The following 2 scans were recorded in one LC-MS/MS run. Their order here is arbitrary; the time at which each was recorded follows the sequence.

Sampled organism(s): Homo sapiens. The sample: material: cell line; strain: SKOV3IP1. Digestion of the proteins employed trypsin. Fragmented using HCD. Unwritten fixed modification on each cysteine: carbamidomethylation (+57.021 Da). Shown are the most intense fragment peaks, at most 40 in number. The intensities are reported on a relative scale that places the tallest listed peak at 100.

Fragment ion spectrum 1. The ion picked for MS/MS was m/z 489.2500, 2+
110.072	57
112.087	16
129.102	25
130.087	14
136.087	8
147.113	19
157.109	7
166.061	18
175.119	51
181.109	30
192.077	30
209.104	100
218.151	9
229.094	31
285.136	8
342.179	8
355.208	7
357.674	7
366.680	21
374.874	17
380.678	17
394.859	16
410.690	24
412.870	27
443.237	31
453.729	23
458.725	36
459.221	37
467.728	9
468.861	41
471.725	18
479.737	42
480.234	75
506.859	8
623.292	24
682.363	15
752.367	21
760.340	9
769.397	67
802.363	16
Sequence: AHSVNNHAK (confidence 99%)
Ion assignments: {"110.072": "imm H", "129.102": "y1-H2O", "130.087": "y1-NH3", "147.113": "y1", "181.109": "a2", "209.104": "b2", "218.151": "y2", "355.208": "y3", "380.678": "b7²⁺", "453.729": "y8²⁺", "623.292": "b6", "682.363": "y6", "752.367": "y7-NH3", "760.340": "b7", "769.397": "y7"}
RT: 6.4 min

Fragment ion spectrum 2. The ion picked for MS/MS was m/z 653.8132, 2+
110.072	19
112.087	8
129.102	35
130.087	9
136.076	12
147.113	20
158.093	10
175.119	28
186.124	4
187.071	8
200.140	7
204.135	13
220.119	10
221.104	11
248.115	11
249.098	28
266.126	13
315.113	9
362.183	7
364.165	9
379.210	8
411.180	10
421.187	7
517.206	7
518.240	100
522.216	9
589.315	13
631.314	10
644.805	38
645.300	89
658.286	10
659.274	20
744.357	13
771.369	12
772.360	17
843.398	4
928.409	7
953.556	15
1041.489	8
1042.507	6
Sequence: QHICHIPGCGK (confidence 99%)
Ion assignments: {"110.072": "imm H", "129.102": "y1-H2O", "130.087": "y1-NH3", "147.113": "y1", "186.124": "y2-H2O", "204.135": "y2", "248.115": "b2-H2O", "249.098": "b2-NH3", "266.126": "b2", "315.113": "internal-PGC", "362.183": "b3-NH3", "364.165": "y3", "379.210": "b3", "411.180": "internal-HIC", "421.187": "y4", "518.240": "y5", "522.216": "b4-NH3", "631.314": "y6", "644.805": "precursor-H2O²⁺", "645.300": "precursor-NH3²⁺", "658.286": "b5-H2O", "659.274": "b5-NH3", "771.369": "b6-H2O", "772.360": "b6-NH3", "928.409": "y8", "1041.489": "y9"}
RT: 32.7 min